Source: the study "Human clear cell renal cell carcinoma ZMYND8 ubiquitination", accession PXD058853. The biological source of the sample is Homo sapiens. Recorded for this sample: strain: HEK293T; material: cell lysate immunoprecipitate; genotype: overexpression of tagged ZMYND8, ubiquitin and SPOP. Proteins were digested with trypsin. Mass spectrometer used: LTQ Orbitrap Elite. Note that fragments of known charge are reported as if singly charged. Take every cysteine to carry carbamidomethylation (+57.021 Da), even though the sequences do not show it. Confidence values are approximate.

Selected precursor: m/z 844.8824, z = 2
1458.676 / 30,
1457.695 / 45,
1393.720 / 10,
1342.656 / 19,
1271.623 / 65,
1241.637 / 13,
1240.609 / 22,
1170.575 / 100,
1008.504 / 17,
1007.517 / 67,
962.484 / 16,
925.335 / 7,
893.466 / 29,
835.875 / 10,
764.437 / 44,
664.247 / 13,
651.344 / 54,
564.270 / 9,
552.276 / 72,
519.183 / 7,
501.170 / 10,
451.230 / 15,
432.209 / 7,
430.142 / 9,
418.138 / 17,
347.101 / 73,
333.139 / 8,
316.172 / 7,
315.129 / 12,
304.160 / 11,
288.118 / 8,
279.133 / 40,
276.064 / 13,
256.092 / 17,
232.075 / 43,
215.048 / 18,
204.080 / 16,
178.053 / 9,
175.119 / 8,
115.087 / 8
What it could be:
* ACDATYNEIVTFER [0.99]
PTMs: only the fixed ones
Molecular formula: C72H109N19O26S
Calculated monoisotopic mass: 1687.7512 Da
Precursor error: -0.6 ppm
Cleavages seen: 12 of 13
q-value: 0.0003
Observed mass: 1687.750 Da
Specificity: one end was not made by the enzyme
Order not shown by the fragments: A1-C2
Ions assigned: y1 at 175.119; a2 at 204.080; b2 at 232.075; internal CD at 276.064; internal DAT at 288.118; y2 at 304.160; b3 at 347.101; b4 at 418.138; y3 at 451.230; b5-H2O at 501.170; b5 at 519.183; y4 at 552.276; y5 at 651.344; y6 at 764.437; p-H2O 2+ at 835.875; y7 at 893.466; b8 at 925.335; y8 at 1007.517; y9 at 1170.575; y10 at 1271.623; y11 at 1342.656; y12 at 1457.695